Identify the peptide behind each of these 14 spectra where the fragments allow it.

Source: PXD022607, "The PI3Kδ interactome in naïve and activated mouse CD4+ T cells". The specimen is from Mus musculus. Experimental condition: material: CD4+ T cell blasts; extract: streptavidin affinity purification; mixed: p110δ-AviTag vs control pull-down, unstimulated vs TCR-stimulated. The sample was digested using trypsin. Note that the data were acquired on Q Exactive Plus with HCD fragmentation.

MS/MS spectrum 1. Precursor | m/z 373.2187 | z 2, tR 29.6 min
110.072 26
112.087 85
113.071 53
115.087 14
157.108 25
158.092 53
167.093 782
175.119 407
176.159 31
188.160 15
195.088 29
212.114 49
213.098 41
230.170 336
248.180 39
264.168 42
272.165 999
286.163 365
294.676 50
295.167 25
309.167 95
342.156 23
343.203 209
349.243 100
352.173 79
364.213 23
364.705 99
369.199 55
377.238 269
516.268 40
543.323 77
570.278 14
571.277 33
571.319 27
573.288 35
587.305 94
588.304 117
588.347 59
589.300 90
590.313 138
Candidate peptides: no reliable match

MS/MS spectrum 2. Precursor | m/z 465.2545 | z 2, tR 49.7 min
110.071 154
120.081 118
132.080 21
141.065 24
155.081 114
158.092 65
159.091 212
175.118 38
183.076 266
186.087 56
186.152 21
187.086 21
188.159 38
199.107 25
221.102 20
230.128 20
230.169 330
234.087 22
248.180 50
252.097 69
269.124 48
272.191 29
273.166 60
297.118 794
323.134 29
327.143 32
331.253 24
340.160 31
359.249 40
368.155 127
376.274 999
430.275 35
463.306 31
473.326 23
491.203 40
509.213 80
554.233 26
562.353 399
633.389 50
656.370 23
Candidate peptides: no confident match

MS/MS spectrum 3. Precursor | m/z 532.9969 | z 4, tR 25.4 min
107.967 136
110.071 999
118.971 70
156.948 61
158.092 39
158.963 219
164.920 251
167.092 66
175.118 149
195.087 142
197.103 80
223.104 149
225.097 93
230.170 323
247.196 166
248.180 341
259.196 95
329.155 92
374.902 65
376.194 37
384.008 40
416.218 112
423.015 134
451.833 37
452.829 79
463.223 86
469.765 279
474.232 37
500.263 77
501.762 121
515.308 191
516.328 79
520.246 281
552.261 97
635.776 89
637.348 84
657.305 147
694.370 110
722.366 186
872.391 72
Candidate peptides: no peptide assigned

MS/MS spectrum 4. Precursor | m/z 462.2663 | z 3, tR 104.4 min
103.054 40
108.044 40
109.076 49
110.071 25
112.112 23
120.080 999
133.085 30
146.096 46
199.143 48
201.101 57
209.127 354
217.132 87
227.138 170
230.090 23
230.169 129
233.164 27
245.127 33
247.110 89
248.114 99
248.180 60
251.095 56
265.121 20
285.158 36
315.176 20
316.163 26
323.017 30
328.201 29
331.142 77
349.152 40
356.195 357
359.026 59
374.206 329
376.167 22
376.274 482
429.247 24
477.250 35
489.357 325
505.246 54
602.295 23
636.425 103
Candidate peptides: unidentified

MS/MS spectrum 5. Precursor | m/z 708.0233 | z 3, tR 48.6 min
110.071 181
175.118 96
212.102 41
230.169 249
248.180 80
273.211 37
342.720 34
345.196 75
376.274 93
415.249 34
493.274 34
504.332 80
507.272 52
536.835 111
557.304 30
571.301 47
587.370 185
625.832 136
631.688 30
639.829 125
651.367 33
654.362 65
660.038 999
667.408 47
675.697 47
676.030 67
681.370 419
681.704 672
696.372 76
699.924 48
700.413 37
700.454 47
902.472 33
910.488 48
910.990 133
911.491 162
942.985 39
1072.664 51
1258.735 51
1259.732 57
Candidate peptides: no reliable match

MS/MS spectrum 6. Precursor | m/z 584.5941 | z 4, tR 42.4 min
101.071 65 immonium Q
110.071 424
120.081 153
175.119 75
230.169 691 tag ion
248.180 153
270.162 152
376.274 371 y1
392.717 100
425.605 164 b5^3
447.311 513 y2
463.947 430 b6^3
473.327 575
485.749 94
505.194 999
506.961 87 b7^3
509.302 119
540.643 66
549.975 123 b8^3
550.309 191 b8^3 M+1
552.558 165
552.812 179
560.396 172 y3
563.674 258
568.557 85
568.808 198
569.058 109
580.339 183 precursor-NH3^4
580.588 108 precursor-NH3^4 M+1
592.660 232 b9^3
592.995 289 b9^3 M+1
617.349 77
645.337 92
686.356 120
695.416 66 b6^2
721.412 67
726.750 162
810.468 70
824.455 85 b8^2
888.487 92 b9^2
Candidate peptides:
  [+229.1629]-K[+229.1629]SQK[+229.1629]DDEEQIAK[+229.1629] (prob. 90%)

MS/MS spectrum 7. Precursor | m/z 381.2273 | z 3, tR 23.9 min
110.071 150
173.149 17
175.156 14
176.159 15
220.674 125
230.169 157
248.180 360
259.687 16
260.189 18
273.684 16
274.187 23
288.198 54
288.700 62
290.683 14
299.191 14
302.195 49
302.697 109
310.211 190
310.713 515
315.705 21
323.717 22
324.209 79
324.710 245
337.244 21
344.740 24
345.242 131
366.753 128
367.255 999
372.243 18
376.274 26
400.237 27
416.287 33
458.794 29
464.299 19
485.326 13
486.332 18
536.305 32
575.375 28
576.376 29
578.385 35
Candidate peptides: unassigned

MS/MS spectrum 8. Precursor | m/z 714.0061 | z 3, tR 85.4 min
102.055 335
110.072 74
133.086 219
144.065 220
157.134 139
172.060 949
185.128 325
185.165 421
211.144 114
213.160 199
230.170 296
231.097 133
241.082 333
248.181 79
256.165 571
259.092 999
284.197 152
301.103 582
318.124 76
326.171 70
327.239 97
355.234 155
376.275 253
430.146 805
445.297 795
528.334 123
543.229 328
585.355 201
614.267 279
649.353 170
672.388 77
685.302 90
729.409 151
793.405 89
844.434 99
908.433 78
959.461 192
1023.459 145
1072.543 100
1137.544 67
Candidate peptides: unassigned

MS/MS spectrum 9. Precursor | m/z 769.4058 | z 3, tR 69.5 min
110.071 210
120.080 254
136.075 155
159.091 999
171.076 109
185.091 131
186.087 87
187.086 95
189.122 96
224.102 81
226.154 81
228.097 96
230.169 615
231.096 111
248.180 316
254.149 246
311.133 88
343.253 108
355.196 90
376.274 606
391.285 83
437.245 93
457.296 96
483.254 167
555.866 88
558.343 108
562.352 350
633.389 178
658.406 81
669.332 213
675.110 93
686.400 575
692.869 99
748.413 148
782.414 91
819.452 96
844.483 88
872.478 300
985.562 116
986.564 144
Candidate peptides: unassigned

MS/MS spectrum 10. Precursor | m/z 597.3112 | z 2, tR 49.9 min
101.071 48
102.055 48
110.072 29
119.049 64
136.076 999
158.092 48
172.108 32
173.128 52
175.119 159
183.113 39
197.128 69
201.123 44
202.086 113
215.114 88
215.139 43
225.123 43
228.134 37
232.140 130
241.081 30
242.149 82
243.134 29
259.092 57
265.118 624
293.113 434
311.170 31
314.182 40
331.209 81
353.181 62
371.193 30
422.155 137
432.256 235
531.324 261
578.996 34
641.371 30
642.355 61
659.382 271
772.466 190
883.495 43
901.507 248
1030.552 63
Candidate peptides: no reliable match

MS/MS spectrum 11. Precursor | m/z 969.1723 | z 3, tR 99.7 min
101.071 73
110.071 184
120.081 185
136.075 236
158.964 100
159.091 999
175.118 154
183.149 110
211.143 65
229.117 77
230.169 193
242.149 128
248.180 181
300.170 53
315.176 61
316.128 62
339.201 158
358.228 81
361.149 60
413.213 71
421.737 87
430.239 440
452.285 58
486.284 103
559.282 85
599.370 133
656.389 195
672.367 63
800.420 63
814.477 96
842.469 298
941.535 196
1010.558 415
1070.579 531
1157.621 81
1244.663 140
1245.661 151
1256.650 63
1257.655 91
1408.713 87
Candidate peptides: unassigned

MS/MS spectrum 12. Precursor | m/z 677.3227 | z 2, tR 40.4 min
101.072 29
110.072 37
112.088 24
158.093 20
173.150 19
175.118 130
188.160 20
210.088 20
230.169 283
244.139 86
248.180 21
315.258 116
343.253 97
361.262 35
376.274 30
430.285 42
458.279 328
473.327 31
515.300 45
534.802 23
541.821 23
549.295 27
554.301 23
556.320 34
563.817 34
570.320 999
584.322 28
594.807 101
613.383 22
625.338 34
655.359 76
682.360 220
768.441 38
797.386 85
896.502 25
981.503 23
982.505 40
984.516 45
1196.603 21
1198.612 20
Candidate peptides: no reliable match

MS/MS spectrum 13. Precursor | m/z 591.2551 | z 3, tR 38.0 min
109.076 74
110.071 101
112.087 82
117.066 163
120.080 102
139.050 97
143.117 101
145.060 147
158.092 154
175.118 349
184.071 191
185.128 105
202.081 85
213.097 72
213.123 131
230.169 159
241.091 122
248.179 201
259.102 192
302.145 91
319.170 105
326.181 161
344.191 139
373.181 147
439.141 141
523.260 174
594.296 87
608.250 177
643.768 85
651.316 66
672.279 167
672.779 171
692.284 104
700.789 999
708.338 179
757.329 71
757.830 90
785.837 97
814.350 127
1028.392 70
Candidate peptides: unknown

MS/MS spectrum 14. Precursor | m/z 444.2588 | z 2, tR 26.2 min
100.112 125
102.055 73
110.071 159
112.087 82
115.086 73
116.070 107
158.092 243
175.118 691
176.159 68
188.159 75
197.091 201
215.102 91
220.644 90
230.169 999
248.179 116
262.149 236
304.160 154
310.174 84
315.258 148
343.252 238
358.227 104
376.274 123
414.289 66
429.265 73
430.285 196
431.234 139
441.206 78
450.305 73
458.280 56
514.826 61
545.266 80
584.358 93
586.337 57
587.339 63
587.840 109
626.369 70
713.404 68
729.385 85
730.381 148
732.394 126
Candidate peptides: unidentified